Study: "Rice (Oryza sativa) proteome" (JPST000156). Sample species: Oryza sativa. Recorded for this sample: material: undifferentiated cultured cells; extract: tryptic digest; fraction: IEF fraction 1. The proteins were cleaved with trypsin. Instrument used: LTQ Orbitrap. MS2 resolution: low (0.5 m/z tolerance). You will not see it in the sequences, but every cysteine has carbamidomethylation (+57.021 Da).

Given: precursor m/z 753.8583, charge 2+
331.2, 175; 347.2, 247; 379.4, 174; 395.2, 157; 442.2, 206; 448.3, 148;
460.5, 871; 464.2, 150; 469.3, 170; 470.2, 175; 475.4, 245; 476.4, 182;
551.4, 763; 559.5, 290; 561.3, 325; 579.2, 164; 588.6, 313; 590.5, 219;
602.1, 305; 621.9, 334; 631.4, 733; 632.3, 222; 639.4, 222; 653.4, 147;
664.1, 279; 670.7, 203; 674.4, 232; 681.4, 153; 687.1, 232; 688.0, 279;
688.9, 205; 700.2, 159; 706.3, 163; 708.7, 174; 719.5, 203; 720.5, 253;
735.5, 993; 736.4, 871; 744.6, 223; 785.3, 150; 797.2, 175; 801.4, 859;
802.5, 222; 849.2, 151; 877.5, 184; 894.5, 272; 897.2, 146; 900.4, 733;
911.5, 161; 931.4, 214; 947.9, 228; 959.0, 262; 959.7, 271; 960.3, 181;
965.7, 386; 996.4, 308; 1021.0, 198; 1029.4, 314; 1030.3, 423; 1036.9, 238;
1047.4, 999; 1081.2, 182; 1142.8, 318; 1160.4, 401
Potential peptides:
  DNTEFVNGAVIGDR - firm, 99%
Elemental formula: C63H99N19O24; Calculated mass: 1505.7110 Da; Explained intensity: 30%; Bond coverage: 7 of 13; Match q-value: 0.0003
Assignments: y(10) or b(10) (1047.4), y(4) or b(4) (460.5), y(8) (801.4), y(9) (900.4), b(11) (1160.4), y(5) (559.5), y(3) (347.2), y(8) isotope (802.5), y(12)(2+) (639.4), b(9)-17 (931.4), b(4)-18 or y(4)-18 (442.2), b(8) (877.5), b(3) (331.2), a(5) (579.2), b(6) (706.3)